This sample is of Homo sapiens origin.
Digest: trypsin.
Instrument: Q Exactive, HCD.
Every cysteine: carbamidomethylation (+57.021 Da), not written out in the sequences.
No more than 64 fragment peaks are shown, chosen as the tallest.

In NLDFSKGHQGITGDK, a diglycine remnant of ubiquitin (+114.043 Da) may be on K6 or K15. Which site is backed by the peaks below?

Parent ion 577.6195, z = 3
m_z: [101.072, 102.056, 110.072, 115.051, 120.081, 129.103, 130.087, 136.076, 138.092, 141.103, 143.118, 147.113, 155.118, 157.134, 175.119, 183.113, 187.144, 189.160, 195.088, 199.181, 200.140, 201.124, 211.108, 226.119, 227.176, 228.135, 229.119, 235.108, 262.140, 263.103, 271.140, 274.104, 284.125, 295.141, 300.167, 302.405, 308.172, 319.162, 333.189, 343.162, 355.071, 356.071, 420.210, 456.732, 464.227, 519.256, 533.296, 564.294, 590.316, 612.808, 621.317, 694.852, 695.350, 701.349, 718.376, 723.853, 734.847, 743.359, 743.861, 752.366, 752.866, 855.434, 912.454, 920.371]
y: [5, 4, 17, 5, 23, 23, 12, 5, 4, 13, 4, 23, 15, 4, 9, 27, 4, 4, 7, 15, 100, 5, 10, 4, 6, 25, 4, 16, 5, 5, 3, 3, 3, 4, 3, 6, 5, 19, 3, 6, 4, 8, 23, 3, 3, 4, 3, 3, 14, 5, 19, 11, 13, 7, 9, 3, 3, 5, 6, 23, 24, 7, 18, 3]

The residue carrying it is K6: NLDFSK(+114.04)GHQGITGDK. y1 at 147.113, y3 at 319.162 and y4 at 420.210: consistent with K6, not with K15.

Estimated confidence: 99%
What each peak is: 147.113: y1, 262.140: y2, 319.162: y3, 420.210: y4, 533.296: y5, 590.316: y6, 718.376: y7, 855.434: y8, 912.454: y9, 456.732: y9++, 621.317: y11++, 694.852: y12++, 752.366: y13++, 228.135: b2, 343.162: b3, 129.103: y1-H2O, 130.087: y1-NH3, 701.349: y7-NH3, 612.808: y11-NH3++, 743.359: y13-H2O++, 211.108: b2-NH3, 200.140: a2, 195.088: int. GH, 201.124: int. LD-CO, 229.119: int. LD, 235.108: int. FS, 263.103: int. DF, 274.104: int. TGD, 300.167: int. K(+114.04)G, 101.072: imm. Q, 110.072: imm. H, 120.081: imm. F, 695.350: y12++ iso1, 743.861: y13-H2O++ iso1, 752.866: y13++ iso1